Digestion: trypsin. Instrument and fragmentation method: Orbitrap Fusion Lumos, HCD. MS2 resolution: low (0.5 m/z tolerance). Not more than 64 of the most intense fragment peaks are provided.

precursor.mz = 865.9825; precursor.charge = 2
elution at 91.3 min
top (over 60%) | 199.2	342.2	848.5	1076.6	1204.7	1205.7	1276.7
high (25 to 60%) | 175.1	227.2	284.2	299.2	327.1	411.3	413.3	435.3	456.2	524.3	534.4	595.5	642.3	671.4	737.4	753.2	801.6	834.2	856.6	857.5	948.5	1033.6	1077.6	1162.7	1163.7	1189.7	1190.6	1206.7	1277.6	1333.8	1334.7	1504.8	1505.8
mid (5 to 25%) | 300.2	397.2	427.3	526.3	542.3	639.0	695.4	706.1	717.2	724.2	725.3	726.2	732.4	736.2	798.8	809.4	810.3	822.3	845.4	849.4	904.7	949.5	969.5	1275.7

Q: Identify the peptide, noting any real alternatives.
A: LIDLSIQNYHVFLR
Probability correct: 0.99

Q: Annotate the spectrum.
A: y1 175.1, a2 199.2, b2 227.2, b3 342.2, a4 427.3, y3 435.3, b5-18 524.3, y4 534.4, b5 542.3, y9^2+ 595.5, y10^2+ 639.0, y5 671.4, y11^2+ 695.4, y12^2+ 753.2, y13^2+ 809.4, y7 948.5, y7 iso1 949.5, y8 1076.6, y8 iso1 1077.6, y9 1189.7, y9 iso1 1190.6, y10 1276.7, y10 iso1 1277.6, y12 1504.8, y12 iso1 1505.8

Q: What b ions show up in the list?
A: b2, b3 and b5.

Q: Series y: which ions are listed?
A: y1, y3, y4, y5, y7, y8, y9, y10, y11, y12 and y13.